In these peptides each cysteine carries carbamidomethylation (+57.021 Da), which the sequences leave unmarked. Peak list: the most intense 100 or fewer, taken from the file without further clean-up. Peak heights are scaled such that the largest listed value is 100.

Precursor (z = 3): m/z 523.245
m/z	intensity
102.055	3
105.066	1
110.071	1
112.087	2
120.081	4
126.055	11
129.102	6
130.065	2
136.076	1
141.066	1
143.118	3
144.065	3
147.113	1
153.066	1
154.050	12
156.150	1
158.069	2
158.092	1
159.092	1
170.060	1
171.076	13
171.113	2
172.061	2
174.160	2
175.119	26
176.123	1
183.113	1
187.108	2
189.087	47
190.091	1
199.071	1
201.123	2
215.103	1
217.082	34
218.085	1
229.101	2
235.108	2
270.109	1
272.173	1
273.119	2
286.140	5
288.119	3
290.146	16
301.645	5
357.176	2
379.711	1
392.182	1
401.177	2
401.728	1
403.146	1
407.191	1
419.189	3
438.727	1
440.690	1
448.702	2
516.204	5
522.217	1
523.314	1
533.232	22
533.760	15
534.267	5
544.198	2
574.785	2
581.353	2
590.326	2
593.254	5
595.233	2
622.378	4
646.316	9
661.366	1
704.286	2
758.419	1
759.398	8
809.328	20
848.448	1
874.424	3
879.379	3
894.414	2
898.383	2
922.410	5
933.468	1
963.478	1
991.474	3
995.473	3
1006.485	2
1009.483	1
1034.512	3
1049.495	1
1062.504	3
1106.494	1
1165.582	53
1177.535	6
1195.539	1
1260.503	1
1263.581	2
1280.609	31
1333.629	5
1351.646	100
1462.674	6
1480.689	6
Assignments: y1 at 175.119 | y2 at 290.146 | y3 at 419.189 | y4 at 533.232 | y5 at 646.316 | y6 at 759.398 | y8 at 995.473 | y9(2+) at 533.760 | y10 at 1165.582 | y11 at 1280.609 | y12 at 1351.646 | y13 at 1480.689 | b2 at 217.082 | b3 at 288.119 | b4 at 403.146 | b8 at 809.328 | b9 at 922.410 | y1-NH3 at 158.092 | y2-NH3 at 273.119 | y3-H2O at 401.177 | y4-NH3 at 516.204 | y7-NH3 at 879.379 | y9-NH3 at 1049.495 | y10-NH3(2+) at 574.785 | y11-NH3 at 1263.581 | y12-H2O at 1333.629 | y13-H2O at 1462.674 | b2-H2O at 199.071 | b3-H2O at 270.109 | a2 at 189.087 | a9 at 894.414 | internal VA-CO at 143.118 | internal VA at 171.113 | internal DV-CO at 187.108 | internal DV at 215.103 | internal ADV at 286.140 | internal INE at 357.176 | internal VAVD(na) at 407.191 | imm(E) at 102.055 | imm(R-NH3) at 112.087 | y1+i at 176.123 | a2+i at 190.091 | b2+i at 218.085
Ranking:
1) SEADVAVDLINEDR with a sodium ion in place of a proton (+21.982 Da) (unlocalised): good, 90%
Observed mass: 1566.713 Da

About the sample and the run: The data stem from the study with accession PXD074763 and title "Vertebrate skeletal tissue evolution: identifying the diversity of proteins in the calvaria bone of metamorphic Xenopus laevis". The material is from Xenopus laevis. The study characterises the protein composition of calvaria (frontoparietal) bone from metamorphic Xenopus laevis tadpoles, to compare variation between sister proteins produced by gene duplication. Bone matrix proteins were extracted sequentially with guanidine (E1) and then EDTA (E2) and analysed by shotgun proteomics. Conditions of this sample: material: calvaria bone (frontoparietal); time: stage NF60 (metamorphic tadpole). The digesting enzyme was trypsin. The instrument used was Q Exactive HF-X. Fragment m/z values are singly charged equivalents where a charge could be assigned, and as recorded otherwise.